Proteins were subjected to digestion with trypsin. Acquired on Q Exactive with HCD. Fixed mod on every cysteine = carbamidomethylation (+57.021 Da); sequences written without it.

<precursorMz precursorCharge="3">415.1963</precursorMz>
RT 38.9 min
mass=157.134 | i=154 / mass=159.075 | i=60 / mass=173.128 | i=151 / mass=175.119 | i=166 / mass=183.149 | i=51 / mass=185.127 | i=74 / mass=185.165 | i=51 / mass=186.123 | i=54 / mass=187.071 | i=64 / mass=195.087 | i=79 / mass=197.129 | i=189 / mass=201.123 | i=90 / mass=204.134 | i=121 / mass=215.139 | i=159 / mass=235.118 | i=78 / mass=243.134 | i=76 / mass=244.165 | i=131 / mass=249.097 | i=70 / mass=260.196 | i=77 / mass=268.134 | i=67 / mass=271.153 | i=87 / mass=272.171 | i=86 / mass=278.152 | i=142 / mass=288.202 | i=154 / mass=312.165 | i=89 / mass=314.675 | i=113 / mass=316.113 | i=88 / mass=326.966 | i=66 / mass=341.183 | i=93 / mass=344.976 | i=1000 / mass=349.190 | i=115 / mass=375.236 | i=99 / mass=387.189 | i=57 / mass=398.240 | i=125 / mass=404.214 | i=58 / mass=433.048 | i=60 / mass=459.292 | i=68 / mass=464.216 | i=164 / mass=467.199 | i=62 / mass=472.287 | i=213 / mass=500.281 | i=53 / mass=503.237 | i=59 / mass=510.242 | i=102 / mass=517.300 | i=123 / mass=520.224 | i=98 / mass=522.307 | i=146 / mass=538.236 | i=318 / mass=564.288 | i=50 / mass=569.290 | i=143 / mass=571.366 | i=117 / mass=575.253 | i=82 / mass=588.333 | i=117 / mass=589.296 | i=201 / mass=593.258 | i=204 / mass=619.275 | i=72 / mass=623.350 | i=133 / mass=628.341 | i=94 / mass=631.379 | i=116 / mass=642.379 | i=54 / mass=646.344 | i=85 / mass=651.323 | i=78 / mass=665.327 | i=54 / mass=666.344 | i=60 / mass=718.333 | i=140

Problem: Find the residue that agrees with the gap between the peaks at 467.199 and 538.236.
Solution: They sit 71.037 apart, and that matches alanine (A) (residue mass 71.037).

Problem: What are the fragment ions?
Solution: 278.152 y2, 349.190 y3, 464.216 y4, 593.258 y5, 467.199 b6, 538.236 b7, 651.323 b8, 575.253 y5-18, 520.224 b7-18, 510.242 a7

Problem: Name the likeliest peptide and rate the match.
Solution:
- GSAHGGALEDAMK (prob. 0.99)

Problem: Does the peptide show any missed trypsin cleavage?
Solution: The peptide contains none.

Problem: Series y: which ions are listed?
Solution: y2, y3, y4 and y5.

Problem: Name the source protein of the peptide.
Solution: citrate synthase (unknown stereospecificity) (gltA, O66541), residues 97 to 109.

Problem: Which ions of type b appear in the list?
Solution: b6, b7 and b8.